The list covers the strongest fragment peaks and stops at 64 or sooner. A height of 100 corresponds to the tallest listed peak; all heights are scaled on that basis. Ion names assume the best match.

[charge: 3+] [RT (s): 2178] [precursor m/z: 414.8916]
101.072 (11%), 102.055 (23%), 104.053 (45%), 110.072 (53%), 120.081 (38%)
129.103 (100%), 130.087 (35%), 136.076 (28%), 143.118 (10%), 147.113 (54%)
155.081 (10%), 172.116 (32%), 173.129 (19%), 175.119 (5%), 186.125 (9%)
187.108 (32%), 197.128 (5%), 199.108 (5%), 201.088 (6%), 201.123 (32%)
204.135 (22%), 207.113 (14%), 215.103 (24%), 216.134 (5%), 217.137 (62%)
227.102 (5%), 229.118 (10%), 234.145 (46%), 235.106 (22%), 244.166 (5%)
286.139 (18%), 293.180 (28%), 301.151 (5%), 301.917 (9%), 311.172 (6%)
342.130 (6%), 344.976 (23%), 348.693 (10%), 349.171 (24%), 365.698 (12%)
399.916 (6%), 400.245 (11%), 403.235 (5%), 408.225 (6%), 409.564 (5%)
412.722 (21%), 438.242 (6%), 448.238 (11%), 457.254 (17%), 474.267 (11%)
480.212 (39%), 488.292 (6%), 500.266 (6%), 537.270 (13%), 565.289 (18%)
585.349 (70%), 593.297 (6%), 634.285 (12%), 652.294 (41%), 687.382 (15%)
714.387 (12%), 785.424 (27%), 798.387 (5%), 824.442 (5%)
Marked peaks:
- 147.113: y1 +K
- 204.135: y2 +G
- 403.235: y4 +AQ
- 474.267: y5 +A
- 687.382: y7 +NV
- 824.442: y8 +H
- 412.722: y8^2
- 448.238: y9^2 +A
- 565.289: y11^2 +SF
- 201.123: b2 +IS
- 129.103: y1-H2O
- 130.087: y1-NH3
- 186.125: y2-H2O
- 187.108: y2-NH3
- 173.129: a2
- 101.072: imm(Q)
- 110.072: imm(H)
- 120.081: imm(F)
Putative peptide: ISFAHNVAAQGK
Confidence in the match: almost certain
Mass error: +1.0 ppm
Cleavages seen: 9 of 11
Protein's organism: Mus musculus
Specificity: one end was not made by the enzyme
Residues the ladder does not order: N6-V7, A9-Q10

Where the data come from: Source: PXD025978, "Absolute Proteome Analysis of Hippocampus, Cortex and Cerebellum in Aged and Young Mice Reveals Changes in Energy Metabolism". Sample: Mus musculus. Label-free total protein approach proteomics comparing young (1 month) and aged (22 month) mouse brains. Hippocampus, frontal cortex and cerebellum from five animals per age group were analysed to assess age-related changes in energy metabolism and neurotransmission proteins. Experimental condition: strain: C57BL/10J; extract: SDS lysate, MED FASP LysC and trypsin digest. Proteolytic enzyme: trypsin. The instrument in this experiment was Q Exactive HF; ions were fragmented by HCD.